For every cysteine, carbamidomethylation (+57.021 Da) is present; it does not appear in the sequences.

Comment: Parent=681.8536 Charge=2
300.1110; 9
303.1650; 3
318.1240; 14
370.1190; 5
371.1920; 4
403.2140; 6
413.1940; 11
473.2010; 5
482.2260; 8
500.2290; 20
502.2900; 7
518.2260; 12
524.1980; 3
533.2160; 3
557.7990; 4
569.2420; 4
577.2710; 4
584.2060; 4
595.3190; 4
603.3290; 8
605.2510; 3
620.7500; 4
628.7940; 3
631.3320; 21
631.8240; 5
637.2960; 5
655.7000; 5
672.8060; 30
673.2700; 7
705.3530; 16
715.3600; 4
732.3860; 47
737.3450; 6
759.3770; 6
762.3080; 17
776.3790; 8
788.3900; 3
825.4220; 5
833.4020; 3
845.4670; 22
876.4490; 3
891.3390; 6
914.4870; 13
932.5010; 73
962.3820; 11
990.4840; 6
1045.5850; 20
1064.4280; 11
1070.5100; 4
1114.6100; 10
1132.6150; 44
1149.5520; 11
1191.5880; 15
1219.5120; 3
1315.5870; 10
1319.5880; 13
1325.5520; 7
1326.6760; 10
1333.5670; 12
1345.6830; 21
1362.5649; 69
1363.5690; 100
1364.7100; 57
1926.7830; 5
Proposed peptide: TESLSLTEQVQK (confidence 99%)
Modifications: none
Molecular formula: C57H99N15O23
Calculated monoisotopic mass: 1361.7038 Da
Share of listed intensity explained: 34%
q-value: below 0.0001
Source protein: GYF domain-containing protein (PDIGIT_LOCUS7171, A0A9W4XV68)
Protein's organism: Periconia digitata
Neutral mass: 1361.693 Da
Ion assignments:
300.1110; 9 <none>
303.1650; 3 <none>
318.1240; 14 <b3+>
370.1190; 5 <none>
371.1920; 4 <none>
403.2140; 6 <none>
413.1940; 11 <none>
473.2010; 5 <none>
482.2260; 8 <none>
500.2290; 20 <b5-H2O+>
502.2900; 7 <y4+>
518.2260; 12 <none>
524.1980; 3 <none>
533.2160; 3 <none>
557.7990; 4 <y10-H2O++>
569.2420; 4 <none>
577.2710; 4 <none>
584.2060; 4 <none>
595.3190; 4 <none>
603.3290; 8 <a6+>
605.2510; 3 <none>
620.7500; 4 <none>
628.7940; 3 <none>
631.3320; 21 <b6+>
631.8240; 5 <none>
637.2960; 5 <none>
655.7000; 5 <none>
672.8060; 30 <none>
673.2700; 7 <none>
705.3530; 16 <none>
715.3600; 4 <y6-NH3+>
732.3860; 47 <b7+>
737.3450; 6 <none>
759.3770; 6 <none>
762.3080; 17 <none>
776.3790; 8 <none>
788.3900; 3 <none>
825.4220; 5 <none>
833.4020; 3 <none>
845.4670; 22 <y7+>
876.4490; 3 <none>
891.3390; 6 <none>
914.4870; 13 <y8-H2O+>
932.5010; 73 <y8+>
962.3820; 11 <none>
990.4840; 6 <none>
1045.5850; 20 <y9+>
1064.4280; 11 <none>
1070.5100; 4 <none>
1114.6100; 10 <y10-H2O+>
1132.6150; 44 <y10+>
1149.5520; 11 <none>
1191.5880; 15 <none>
1219.5120; 3 <none>
1315.5870; 10 <none>
1319.5880; 13 <none>
1325.5520; 7 <none>
1326.6760; 10 <none>
1333.5670; 12 <none>
1345.6830; 21 <none>
1362.5649; 69 <none>
1363.5690; 100 <none>
1364.7100; 57 <none>
1926.7830; 5 <none>

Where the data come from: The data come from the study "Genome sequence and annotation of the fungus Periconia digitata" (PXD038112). Sample origin: Periconia digitata. Cleaved with trypsin. For these measurements the instrument was timsTOF Pro.